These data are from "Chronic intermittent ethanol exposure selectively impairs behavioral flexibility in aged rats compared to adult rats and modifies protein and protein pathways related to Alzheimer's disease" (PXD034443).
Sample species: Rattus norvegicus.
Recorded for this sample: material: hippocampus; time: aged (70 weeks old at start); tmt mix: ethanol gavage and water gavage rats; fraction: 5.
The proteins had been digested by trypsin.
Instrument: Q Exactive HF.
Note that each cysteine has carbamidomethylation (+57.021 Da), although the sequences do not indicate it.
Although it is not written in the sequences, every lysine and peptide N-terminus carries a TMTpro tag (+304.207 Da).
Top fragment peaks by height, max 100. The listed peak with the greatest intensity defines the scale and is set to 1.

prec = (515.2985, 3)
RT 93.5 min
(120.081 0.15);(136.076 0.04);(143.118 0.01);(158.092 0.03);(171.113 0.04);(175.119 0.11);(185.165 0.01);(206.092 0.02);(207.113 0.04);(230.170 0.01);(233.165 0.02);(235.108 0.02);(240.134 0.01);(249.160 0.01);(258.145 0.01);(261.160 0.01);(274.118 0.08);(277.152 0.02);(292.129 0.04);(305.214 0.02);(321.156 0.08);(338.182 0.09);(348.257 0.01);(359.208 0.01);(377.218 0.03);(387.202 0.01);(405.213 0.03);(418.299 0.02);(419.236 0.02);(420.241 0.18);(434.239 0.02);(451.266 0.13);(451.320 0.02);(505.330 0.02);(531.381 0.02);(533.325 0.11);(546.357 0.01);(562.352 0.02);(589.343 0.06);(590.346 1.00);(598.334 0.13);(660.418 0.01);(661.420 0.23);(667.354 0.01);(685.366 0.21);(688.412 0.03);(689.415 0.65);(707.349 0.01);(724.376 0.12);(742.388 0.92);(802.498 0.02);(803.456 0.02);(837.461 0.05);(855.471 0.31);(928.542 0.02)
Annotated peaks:
y(1): 175.119
y(2): 338.182
y(3): 451.266
y(4): 598.334
y(5): 685.366
y(6): 742.388
y(7): 855.471
b(1): 420.241
b(2): 533.325
b(3): 590.346
b(4): 689.415
b(5): 802.498
y(1)-NH3: 158.092
y(2)-NH3: 321.156
y(3)-NH3: 434.239
y(5)-H2O: 667.354
y(6)-H2O: 724.376
y(7)-H2O: 837.461
y(7)-H2O^2: 419.236
b(7)-H2O: 928.542
a(2): 505.330
a(3): 562.352
a(4): 661.420
internal LG-CO: 143.118
internal LG: 171.113
internal SF-CO: 207.113
internal FI-CO: 233.165
internal SF: 235.108
internal LGS-H2O: 240.134
internal LGS: 258.145
internal FI: 261.160
internal GSF-H2O: 274.118
internal GSF: 292.129
internal LGSF: 405.213
imm(F): 120.081
imm(Y): 136.076
cleaved tag: 305.214
Best hit: DLGVLGSFIYR (0.99)
PTMs: only the fixed ones
Chemical formula: C66[13C]7H115N15[15N]2O19
Share of listed intensity explained: 94%
Bond coverage: 10 of 10
Species: Rattus norvegicus
Order taken from the database: none